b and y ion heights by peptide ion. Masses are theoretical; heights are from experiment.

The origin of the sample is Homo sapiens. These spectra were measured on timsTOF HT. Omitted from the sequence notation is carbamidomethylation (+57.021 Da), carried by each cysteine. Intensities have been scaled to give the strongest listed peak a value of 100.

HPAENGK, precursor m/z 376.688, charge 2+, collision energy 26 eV
m/z = 306.156; y = 51; label = b3
m/z = 318.177; y = 54; label = y3
m/z = 435.199; y = 91; label = b4
m/z = 447.220; y = 69; label = y4
m/z = 518.257; y = 71; label = y5
m/z = 549.242; y = 55; label = b5
m/z = 606.263; y = 100; label = b6
m/z = 615.310; y = 73; label = y6

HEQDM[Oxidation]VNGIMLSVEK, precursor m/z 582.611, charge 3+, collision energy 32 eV
m/z = 267.109; y = 48; label = b2
m/z = 395.167; y = 49; label = b3
m/z = 462.256; y = 92; label = y4
m/z = 510.194; y = 93; label = b4
m/z = 575.340; y = 100; label = y5
m/z = 657.230; y = 50; label = b5
m/z = 706.380; y = 51; label = y6
m/z = 756.298; y = 27; label = b6
m/z = 819.464; y = 43; label = y7
m/z = 876.486; y = 65; label = y8
m/z = 927.362; y = 72; label = b8
m/z = 990.529; y = 26; label = y9

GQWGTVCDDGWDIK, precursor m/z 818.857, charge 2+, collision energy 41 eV
m/z = 260.197; y = 43; label = y2
m/z = 372.167; y = 70; label = b3
m/z = 375.224; y = 25; label = y3
m/z = 429.188; y = 27; label = b4
m/z = 530.236; y = 52; label = b5
m/z = 561.303; y = 42; label = y4
m/z = 618.325; y = 100; label = y5
m/z = 629.304; y = 31; label = b6
m/z = 733.352; y = 31; label = y6
m/z = 789.335; y = 33; label = b7
m/z = 848.378; y = 72; label = y7
m/z = 904.362; y = 32; label = b8
m/z = 1008.409; y = 96; label = y8
m/z = 1019.389; y = 25; label = b9
m/z = 1107.478; y = 47; label = y9
m/z = 1208.525; y = 21; label = y10
m/z = 1262.490; y = 27; label = b11
m/z = 1265.547; y = 58; label = y11
m/z = 1451.626; y = 35; label = y12
m/z = 1490.600; y = 21; label = b13

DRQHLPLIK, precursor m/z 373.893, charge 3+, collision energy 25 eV
m/z = 200.601; y = 6; label = b3^2
m/z = 235.670; y = 6; label = y4^2
m/z = 260.197; y = 20; label = y2
m/z = 269.130; y = 15; label = b4^2
m/z = 272.135; y = 28; label = b2
m/z = 292.213; y = 8; label = y5^2
m/z = 325.672; y = 18; label = b5^2
m/z = 360.742; y = 6; label = y6^2
m/z = 373.281; y = 8; label = y3
m/z = 374.198; y = 16; label = b6^2
m/z = 400.194; y = 21; label = b3
m/z = 430.741; y = 5; label = b7^2
m/z = 470.334; y = 24; label = y4
m/z = 537.253; y = 100; label = b4
m/z = 583.418; y = 4; label = y5
m/z = 650.337; y = 31; label = b5
m/z = 720.477; y = 3; label = y6
m/z = 747.390; y = 3; label = b6
m/z = 848.535; y = 2; label = y7
m/z = 860.474; y = 7; label = b7

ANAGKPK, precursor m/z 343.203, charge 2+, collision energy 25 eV
m/z = 244.166; y = 48; label = y2
m/z = 372.261; y = 35; label = y3
m/z = 429.282; y = 31; label = y4
m/z = 500.319; y = 100; label = y5
m/z = 614.362; y = 39; label = y6

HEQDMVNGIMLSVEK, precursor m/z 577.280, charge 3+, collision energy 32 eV
m/z = 375.224; y = 43; label = y3
m/z = 395.167; y = 43; label = b3
m/z = 456.187; y = 76; label = b8^2
m/z = 462.256; y = 39; label = y4
m/z = 510.194; y = 98; label = b4
m/z = 575.340; y = 54; label = y5
m/z = 641.235; y = 71; label = b5
m/z = 706.380; y = 100; label = y6
m/z = 740.303; y = 20; label = b6
m/z = 819.464; y = 40; label = y7
m/z = 911.368; y = 20; label = b8
m/z = 990.529; y = 40; label = y9
m/z = 1024.452; y = 53; label = b9

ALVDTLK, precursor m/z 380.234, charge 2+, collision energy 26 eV
m/z = 260.197; y = 18; label = y2
m/z = 361.245; y = 23; label = y3
m/z = 476.271; y = 31; label = y4
m/z = 575.340; y = 100; label = y5
m/z = 688.424; y = 12; label = y6

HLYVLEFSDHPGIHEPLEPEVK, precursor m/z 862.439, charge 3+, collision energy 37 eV
m/z = 251.150; y = 20; label = b2
m/z = 414.214; y = 22; label = b3
m/z = 472.277; y = 46; label = y4
m/z = 513.282; y = 28; label = b4
m/z = 601.319; y = 26; label = y5
m/z = 621.301; y = 60; label = b10^2
m/z = 626.366; y = 29; label = b5
m/z = 672.862; y = 42; label = y12^2
m/z = 714.403; y = 26; label = y6
m/z = 741.391; y = 41; label = y13^2
m/z = 754.880; y = 36; label = b13^2
m/z = 755.409; y = 19; label = b6
m/z = 811.456; y = 19; label = y7
m/z = 823.410; y = 31; label = b14^2
m/z = 842.420; y = 21; label = y15^2
m/z = 887.931; y = 46; label = b15^2
m/z = 902.477; y = 22; label = b7
m/z = 940.499; y = 27; label = y8
m/z = 980.476; y = 42; label = y17^2
m/z = 1037.018; y = 53; label = y18^2
m/z = 1057.521; y = 35; label = b18^2
m/z = 1086.552; y = 49; label = y19^2
m/z = 1104.536; y = 14; label = b9
m/z = 1106.047; y = 22; label = b19^2
m/z = 1168.084; y = 100; label = y20^2
m/z = 1170.568; y = 41; label = b20^2
m/z = 1220.103; y = 34; label = b21^2
m/z = 1224.626; y = 39; label = y21^2
m/z = 1241.595; y = 32; label = b10
m/z = 1247.663; y = 17; label = y11
m/z = 1344.716; y = 28; label = y12
m/z = 1481.775; y = 37; label = y13